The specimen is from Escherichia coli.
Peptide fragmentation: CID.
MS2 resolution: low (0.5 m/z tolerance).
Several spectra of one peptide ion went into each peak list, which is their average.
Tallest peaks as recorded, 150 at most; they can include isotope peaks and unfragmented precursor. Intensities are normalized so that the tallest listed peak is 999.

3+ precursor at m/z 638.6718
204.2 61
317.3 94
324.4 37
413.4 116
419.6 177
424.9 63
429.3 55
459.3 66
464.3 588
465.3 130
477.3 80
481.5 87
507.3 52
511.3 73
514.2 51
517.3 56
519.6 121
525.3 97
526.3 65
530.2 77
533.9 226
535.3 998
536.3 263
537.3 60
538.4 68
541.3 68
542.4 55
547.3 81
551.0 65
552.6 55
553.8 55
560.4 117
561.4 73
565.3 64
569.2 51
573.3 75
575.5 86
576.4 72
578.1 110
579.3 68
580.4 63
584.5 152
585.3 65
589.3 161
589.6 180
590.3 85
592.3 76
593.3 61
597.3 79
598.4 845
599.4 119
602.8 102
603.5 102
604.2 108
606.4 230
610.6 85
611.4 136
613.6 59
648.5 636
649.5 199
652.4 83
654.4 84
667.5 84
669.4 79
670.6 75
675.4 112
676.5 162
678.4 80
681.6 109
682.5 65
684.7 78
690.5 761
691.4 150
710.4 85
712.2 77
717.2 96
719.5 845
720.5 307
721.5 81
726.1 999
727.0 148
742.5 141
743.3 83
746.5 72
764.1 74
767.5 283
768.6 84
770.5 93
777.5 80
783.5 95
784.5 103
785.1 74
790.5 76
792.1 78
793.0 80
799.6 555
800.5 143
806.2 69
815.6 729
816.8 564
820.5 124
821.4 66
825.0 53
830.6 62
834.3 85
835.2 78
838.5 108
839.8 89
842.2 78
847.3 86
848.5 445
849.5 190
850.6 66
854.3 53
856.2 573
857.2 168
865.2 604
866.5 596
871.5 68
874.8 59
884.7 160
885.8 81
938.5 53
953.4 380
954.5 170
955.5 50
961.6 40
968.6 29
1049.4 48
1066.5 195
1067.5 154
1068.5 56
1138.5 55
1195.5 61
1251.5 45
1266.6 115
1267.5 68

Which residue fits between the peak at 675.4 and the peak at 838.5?
The observed gap, 163.1, agrees with the residue mass of tyrosine (Y), 163.1.

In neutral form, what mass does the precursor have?
Take the m/z, subtract 1.00728, multiply what remains by 3, and you get 1912.994 Da.

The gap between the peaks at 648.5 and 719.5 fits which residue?
The difference is 71.0, which corresponds to alanine (A), residue mass 71.0.

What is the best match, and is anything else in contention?
KGQVFDYDLEALAFIGK
Certainty: secure, 99%

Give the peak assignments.
mz,ion
204.2,y2
317.3,y3
413.4,b4
424.9,y8 2+
464.3,y4
465.3,y4 isotope
477.3,b8 2+
481.5,y9 2+
517.3,y5-H2O
533.9,b9 2+
535.3,y5
536.3,y5 isotope
560.4,b5
589.3,b10-H2O 2+
598.4,b10 2+
648.5,y6
649.5,y6 isotope
675.4,b6
690.5,b12 2+
719.5,y7
720.5,y7 isotope
726.1,b13 2+
799.6,b14 2+
838.5,b7
848.5,y8
849.5,y8 isotope
856.2,b15 2+
865.2,y15 2+
884.7,b16 2+ or y16-H2O 2+
953.4,b8
954.5,b8 isotope
961.6,y9
1066.5,b9
1067.5,b9 isotope
1195.5,b10
1266.6,b11
1267.5,b11 isotope

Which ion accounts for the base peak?
The ion observed at m/z 726.1 is b13 2+. It represents the first 13 residues (KGQVFDYDLEALA), charge 2+.

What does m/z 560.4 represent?
For m/z 560.4, the assignment is b5: the first 5 residues (KGQVF), charge 1+.